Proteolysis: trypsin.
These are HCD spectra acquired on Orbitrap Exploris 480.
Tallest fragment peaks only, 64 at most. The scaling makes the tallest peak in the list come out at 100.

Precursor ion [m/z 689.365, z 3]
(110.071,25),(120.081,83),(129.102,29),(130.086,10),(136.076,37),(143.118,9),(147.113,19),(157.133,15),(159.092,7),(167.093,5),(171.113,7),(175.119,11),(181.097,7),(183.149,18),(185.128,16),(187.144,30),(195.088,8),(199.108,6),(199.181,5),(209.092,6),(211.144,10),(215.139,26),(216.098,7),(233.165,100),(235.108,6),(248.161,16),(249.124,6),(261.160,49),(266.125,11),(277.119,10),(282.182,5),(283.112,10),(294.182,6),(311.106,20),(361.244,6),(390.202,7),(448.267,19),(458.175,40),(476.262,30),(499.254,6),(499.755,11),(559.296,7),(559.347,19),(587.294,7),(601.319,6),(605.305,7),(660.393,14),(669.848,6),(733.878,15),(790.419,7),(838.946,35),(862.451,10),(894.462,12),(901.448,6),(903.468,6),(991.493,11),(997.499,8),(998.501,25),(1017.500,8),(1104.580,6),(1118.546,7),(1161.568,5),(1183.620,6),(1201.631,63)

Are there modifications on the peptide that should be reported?
No, none to report.

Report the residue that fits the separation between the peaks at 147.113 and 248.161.
Observed difference: 101.048. Matching residue: threonine (T). Residue mass: 101.048.

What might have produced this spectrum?
LFEPIAGHPLESDTPTLTK (prob. 99%)

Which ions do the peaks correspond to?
{"110.071": "imm(H)", "120.081": "imm(F)", "129.102": "y1-H2O", "130.086": "y1-NH3", "147.113": "y1", "157.133": "int(IA-CO)", "167.093": "int(GH-CO)", "171.113": "int(TP-CO)", "181.097": "int(TP-H2O)", "183.149": "int(PI-CO)", "185.128": "int(IA)", "187.144": "int(TL-CO)", "195.088": "int(GH)", "199.108": "int(TP)", "211.144": "int(PI)", "215.139": "int(TL)", "233.165": "a2", "248.161": "y2", "249.124": "int(FE-CO)", "261.160": "b2", "266.125": "int(AGH)", "277.119": "int(FE)", "282.182": "int(PIA)", "361.244": "y3", "390.202": "b3", "476.262": "int(PIAGH)", "559.347": "y5", "601.319": "y11^2", "660.393": "y6", "669.848": "y12^2", "733.878": "y14^2", "790.419": "y15^2", "838.946": "y16^2", "862.451": "y8", "894.462": "y17-H2O^2", "903.468": "y17^2", "991.493": "y9", "1104.580": "y10", "1183.620": "y11-H2O", "1201.631": "y11"}

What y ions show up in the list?
y1, y2, y3, y5, y6, y8, y9, y10, y11, y12, y14, y15, y16 and y17.

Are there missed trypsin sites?
None were missed.

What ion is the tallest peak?
You are looking at a2 at m/z 233.165, which corresponds to the first 2 residues (LF), charge 1+, minus CO.